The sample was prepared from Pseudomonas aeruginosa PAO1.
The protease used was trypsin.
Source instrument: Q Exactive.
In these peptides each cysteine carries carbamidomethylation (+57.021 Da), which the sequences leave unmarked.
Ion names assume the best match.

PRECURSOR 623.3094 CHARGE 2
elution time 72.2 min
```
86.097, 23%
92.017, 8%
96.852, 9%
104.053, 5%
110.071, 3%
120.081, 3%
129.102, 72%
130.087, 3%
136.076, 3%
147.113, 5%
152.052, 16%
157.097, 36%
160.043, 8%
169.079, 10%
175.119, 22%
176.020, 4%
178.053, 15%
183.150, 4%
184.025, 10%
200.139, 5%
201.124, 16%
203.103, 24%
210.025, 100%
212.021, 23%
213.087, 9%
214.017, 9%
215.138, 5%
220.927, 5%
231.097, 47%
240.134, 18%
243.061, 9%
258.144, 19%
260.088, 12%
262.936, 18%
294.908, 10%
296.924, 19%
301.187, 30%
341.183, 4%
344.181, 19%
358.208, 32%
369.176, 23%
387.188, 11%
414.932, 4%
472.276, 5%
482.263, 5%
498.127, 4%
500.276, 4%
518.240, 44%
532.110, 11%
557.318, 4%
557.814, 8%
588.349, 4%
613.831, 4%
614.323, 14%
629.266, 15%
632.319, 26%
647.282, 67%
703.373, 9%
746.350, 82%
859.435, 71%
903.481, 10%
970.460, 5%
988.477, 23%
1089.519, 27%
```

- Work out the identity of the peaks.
  y1 147.113, y3 301.187, y4 358.208, y5 518.240, y6 647.282, y7 746.350, y8 859.435, y9 988.477, y10 1089.519, b2 157.097, b3 258.144, b4 387.188, b5 500.276, y1-NH3 130.087, y4-NH3 341.183, y6-H2O 629.266, y9-H2O 970.460, b3-H2O 240.134, b4-H2O 369.176, b5-H2O 482.263, a2 129.102, a5 472.276, int(VT) 201.124, int(TE-CO) 203.103, int(TE-H2O) 213.087, int(TE) 231.097, int(TEL) 344.181, immonium L/I 86.097

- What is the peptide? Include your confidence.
    GVTELVECGPGK [secure]